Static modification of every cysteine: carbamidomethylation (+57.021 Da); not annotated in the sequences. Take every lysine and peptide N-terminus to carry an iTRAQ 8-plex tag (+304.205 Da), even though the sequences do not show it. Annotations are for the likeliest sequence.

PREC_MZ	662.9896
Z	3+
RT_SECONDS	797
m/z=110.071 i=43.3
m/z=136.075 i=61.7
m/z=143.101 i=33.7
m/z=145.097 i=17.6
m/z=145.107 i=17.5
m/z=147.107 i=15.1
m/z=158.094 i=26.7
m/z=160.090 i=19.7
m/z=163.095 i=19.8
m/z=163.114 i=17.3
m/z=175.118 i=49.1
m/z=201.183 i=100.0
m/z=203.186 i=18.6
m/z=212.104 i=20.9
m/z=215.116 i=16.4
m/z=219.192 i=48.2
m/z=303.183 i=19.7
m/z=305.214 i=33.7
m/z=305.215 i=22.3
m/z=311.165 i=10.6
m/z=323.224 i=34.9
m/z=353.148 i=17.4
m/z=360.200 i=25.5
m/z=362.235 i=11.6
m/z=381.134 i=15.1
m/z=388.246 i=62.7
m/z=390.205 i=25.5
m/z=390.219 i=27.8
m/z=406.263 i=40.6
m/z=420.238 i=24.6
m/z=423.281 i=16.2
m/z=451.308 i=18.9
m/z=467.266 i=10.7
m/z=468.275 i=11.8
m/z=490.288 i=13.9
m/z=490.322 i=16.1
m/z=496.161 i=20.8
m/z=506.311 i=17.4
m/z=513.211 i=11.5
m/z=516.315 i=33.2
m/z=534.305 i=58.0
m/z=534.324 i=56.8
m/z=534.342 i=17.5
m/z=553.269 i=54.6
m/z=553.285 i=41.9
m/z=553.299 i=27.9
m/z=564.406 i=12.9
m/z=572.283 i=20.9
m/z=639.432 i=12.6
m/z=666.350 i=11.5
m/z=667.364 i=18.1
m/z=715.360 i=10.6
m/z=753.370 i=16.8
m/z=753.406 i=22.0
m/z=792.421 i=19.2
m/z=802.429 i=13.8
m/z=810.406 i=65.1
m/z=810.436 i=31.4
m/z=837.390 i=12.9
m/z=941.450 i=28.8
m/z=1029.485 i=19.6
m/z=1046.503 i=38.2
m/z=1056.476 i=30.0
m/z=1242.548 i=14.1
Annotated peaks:
- y1 +R, 175.12
- y3 +AG, 303.18
- y4 +S, 390.21
- y5 +Y, 553.27
- y6 +L, 666.35
- y8 +GS, 810.41
- y9 +M, 941.45
- y10 +D, 1056.48
- y12 +GE, 1242.55
- b1 +T, 406.26
- b2 +Q, 534.32
- b5 +PNG, 802.43
- b7 +ED, 1046.50
- y1-NH3, 158.09
- y2-NH3, 215.12
- b2-H2O, 516.32
- b7-NH3, 1029.49
- imm Y, 136.08
- cleaved tag, 305.21
Best candidate: TQPNGEDMGSLYSAGR
Estimated probability: 0.99
Mods: only the fixed ones
Calculated mass: 1985.9420 Da
Intensity explained: 37%
Backbone bonds with an ion: 12 of 15
Observed mass: 1985.947 Da

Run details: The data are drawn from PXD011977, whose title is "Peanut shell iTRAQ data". Sampled organism(s): Arachis hypogaea. Conditions of this sample: run type: fraction series; material: shell; extract: high-pH reversed-phase peptide fraction; itraq channels: mixed treatment conditions. Proteins were subjected to digestion with trypsin. The instrument used was TripleTOF 5600.